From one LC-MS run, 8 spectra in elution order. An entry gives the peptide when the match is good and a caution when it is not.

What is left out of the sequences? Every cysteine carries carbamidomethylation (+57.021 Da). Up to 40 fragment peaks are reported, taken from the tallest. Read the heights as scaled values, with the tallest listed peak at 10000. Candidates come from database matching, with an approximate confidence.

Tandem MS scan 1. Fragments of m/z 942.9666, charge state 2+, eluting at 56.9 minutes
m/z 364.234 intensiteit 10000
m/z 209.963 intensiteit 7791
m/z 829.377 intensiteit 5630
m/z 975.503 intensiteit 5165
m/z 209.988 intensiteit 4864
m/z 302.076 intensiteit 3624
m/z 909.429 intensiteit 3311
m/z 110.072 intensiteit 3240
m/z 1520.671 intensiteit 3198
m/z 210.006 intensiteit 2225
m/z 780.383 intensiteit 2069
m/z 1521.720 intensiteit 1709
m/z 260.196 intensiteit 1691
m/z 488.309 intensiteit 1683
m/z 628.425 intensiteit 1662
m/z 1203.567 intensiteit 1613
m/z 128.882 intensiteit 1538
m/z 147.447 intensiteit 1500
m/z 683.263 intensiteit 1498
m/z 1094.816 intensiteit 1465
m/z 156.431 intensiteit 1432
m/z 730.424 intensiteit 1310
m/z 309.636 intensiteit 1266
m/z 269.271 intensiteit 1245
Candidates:
  ILHSDDVEPSTSDVELK with an M+1 precursor 90%
Peak assignments: 110.072: Imm-H, 260.196: y2, 364.234: b3, 488.309: y4, 780.383: b7, 829.377: y15^2, 909.429: b8, 975.503: y9, 1520.671: y14

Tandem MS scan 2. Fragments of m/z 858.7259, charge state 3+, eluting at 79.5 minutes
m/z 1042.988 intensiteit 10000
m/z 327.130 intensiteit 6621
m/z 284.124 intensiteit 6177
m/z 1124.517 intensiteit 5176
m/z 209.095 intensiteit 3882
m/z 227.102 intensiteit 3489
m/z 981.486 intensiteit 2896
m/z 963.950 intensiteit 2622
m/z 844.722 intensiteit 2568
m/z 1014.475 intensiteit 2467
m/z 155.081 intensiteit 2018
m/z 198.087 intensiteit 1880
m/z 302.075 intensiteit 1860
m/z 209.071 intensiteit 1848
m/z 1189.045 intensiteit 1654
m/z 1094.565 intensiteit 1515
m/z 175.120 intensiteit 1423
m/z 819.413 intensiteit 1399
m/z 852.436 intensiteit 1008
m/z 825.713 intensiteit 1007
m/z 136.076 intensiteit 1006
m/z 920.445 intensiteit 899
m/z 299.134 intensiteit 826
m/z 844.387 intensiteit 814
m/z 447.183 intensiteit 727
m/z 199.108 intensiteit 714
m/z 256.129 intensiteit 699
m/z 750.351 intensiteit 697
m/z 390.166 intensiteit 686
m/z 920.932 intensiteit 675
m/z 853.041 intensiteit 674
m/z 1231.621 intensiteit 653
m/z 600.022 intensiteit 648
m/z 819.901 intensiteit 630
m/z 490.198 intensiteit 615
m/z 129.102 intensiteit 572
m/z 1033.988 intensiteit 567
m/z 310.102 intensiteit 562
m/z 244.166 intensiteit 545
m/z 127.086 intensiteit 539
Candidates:
  (+43.01)-GPEYGTSSDYKDHIETCFGVIR 85%
Peak assignments: 136.076: Imm-Y, 175.120: y1, 198.087: b2, 199.108: int PE-28, 227.102: int PE, 299.134: a3, 327.130: b3, 390.166: int PEY, 490.198: b4, 819.413: y13^2, 852.436: y7, 853.041: p-17^3, 920.445: y15^2, 963.950: y16^2, 981.486: y8, 1014.475: y17^2, 1033.988: y18-18^2, 1042.988: y18^2, 1094.565: y9, 1124.517: y19^2, 1189.045: y20^2, 1231.621: y10

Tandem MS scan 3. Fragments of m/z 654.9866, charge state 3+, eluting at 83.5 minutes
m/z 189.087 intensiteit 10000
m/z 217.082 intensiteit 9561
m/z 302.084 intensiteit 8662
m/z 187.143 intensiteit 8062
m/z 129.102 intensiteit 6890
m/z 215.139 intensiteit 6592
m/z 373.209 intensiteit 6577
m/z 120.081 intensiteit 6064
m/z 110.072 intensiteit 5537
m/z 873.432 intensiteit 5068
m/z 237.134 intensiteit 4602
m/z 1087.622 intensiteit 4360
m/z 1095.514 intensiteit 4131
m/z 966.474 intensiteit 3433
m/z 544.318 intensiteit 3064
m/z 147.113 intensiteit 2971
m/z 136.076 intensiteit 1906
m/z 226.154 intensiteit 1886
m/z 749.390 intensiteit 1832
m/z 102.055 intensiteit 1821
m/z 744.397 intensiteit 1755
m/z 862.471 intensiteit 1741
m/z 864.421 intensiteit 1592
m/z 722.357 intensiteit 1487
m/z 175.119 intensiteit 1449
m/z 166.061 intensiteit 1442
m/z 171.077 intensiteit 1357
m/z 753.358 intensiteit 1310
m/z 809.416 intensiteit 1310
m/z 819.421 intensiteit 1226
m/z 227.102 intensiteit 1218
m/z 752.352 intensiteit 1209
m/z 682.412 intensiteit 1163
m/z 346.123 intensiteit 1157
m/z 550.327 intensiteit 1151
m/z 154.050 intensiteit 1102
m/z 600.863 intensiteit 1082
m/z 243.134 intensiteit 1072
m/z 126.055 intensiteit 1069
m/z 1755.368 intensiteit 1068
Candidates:
  SEEEDGDIPKIEAVFQR with an M+1 precursor 99%
Peak assignments: 102.055: Imm-E, 120.081: Imm-F, 175.119: y1, 189.087: a2, 217.082: b2, 346.123: b3, 544.318: y9^2, 600.863: y10^2, 744.397: y13^2, 749.390: y6, 862.471: y7, 864.421: y15-18^2, 873.432: y15^2, 1087.622: y9

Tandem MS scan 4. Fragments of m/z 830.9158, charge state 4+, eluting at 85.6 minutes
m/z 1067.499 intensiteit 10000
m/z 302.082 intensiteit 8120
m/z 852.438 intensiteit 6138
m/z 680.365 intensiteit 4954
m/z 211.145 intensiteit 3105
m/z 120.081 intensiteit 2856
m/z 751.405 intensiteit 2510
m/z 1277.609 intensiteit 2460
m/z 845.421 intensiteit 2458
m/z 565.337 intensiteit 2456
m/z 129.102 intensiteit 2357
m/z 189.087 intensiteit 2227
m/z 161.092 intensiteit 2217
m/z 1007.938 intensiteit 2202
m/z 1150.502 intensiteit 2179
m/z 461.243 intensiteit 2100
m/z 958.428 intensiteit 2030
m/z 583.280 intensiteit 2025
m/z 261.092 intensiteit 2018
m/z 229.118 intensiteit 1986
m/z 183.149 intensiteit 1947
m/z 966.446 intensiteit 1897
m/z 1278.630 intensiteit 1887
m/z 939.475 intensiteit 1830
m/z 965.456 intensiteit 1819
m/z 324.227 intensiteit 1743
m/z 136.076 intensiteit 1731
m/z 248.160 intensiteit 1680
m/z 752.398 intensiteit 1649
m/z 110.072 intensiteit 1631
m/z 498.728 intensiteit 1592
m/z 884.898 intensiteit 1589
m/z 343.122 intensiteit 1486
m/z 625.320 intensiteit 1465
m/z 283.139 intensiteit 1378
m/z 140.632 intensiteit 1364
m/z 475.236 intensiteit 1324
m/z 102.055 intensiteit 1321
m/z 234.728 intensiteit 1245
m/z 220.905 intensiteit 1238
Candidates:
  VETTIHEEGAPLLFEGKDTPDTSTADFGLTK with an M+1 precursor 90%
Peak assignments: 102.055: Imm-E, 110.072: Imm-H, 120.081: Imm-F, 129.102: y1-18, 161.092: int TS-28, 183.149: int PL-28, 189.087: int TS, 211.145: int PL, 229.118: b2, 248.160: y2, 324.227: int PLL, 461.243: y9-18^2, 498.728: b9^2, 565.337: y5, 680.365: y6, 751.405: y7, 852.438: y8, 939.475: y9, 965.456: y18^2, 1067.499: b10

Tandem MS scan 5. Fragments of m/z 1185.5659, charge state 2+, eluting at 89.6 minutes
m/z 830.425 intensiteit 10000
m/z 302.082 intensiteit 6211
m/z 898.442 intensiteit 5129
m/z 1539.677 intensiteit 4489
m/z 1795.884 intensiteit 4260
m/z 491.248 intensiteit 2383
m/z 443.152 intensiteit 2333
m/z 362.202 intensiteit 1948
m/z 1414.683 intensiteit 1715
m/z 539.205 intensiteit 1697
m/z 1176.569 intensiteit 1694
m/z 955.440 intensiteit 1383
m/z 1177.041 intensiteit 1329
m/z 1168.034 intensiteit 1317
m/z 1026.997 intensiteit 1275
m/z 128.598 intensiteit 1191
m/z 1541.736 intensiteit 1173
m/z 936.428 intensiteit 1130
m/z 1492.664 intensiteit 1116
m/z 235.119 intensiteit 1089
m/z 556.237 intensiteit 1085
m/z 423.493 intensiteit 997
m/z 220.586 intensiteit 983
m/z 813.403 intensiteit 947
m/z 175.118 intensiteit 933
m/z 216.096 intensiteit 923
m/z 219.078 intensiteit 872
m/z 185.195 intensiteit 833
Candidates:
  NSDGSIPHFGDELGLPLEENTK with an M+1 precursor 90%
Peak assignments: 216.096: int NT, 235.119: int PH, 362.202: y3, 443.152: b5-18, 491.248: y4, 556.237: b6-18, 813.403: y7-17, 830.425: y7, 898.442: y16^2, 955.440: b9, 1026.997: y19^2, 1176.569: p-17^2, 1414.683: y13, 1539.677: b15, 1795.884: y16

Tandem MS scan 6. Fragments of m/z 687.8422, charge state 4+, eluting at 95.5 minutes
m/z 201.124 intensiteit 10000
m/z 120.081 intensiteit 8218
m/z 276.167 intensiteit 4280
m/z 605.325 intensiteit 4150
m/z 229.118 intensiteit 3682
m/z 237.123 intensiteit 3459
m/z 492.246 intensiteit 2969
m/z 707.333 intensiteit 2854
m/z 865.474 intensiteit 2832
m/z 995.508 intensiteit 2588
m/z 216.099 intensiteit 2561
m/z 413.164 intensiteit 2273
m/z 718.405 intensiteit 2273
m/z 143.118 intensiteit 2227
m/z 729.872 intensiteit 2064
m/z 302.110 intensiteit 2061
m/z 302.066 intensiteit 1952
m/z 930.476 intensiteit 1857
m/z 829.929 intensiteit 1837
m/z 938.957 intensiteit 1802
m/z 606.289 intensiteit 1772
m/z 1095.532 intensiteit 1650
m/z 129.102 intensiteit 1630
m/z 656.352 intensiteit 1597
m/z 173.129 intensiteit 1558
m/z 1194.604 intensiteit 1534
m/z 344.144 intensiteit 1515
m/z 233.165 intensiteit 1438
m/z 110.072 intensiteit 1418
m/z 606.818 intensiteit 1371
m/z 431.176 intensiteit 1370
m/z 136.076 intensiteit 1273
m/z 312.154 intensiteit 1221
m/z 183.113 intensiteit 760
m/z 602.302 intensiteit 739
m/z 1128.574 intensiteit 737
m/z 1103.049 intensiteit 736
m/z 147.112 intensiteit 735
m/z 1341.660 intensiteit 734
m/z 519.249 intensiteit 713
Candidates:
  DLDSISQLW(+31.99)SLM(+15.99)VSRPVDSSLSHK 40%
Peak assignments: 110.072: Imm-H, 129.102: y1-18, 147.112: y1, 201.124: a2, 229.118: b2, 312.154: int PVD, 344.144: b3, 413.164: b4-18, 431.176: b4, 606.818: y11^2, 656.352: y12^2, 729.872: y13^2, 829.929: y15^2, 938.957: b16^2, 995.508: y17^2, 1103.049: y19^2

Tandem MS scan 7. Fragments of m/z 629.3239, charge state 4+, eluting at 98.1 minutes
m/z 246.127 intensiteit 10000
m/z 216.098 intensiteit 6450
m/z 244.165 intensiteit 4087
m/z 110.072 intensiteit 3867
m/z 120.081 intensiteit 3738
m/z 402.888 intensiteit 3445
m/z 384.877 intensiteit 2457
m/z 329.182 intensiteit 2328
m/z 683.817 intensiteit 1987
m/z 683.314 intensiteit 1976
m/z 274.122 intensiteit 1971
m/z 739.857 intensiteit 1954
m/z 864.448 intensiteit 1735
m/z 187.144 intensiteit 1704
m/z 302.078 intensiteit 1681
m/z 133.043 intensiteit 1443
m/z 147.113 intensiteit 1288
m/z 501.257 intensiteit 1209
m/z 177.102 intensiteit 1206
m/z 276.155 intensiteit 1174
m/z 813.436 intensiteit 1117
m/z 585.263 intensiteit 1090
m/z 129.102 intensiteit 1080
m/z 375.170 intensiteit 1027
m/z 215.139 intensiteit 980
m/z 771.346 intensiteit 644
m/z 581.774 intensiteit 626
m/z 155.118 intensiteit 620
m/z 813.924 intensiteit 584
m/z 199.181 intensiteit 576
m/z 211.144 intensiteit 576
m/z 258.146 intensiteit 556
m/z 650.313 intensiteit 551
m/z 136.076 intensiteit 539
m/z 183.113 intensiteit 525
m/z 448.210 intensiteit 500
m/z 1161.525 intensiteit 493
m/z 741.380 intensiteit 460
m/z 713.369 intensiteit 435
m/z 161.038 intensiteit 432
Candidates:
  CLTLFDHPLVDSLHTIYNEPK with an M+2 precursor 90%
Peak assignments: 110.072: Imm-H, 120.081: Imm-F, 129.102: y1-18, 133.043: a1, 136.076: Imm-Y, 147.113: y1, 187.144: int LT-28, 211.144: int PL, 215.139: int LT, 244.165: y2, 246.127: a2, 274.122: b2, 375.170: b3, 501.257: y8^2, 650.313: y5, 713.369: y18^3, 813.436: y14^2, 864.448: y7

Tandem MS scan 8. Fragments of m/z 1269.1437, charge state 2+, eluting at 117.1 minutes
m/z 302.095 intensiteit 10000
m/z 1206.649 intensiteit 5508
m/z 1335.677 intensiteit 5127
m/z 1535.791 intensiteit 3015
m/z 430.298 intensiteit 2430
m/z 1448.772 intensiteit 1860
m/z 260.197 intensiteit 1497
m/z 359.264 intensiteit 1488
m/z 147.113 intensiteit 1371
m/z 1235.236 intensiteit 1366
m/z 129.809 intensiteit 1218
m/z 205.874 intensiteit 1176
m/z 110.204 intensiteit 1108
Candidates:
  SVSENELELSLETM(+15.99)SNDVLAVIK with an M+1 precursor 90%
Peak assignments: 147.113: y1, 260.197: y2, 359.264: y3, 430.298: y4, 1206.649: y11, 1335.677: y12, 1448.772: y13, 1535.791: y14

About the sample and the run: The sample material stems from Arabidopsis thaliana. Tissues homogenized, trypsin digested; full proteome fractionated by hydrophilic strong anion exchange (24 fractions), phosphopeptides IMAC-enriched and basic RP fractionated; native SEC (Superose 6, 80 fractions); DDA on Q Exactive HF. Experimental condition: strain: Columbia-0; genotype: wild type. The protein sample was treated with trypsin for digestion. Instrument: Q Exactive HF (fragmentation by HCD).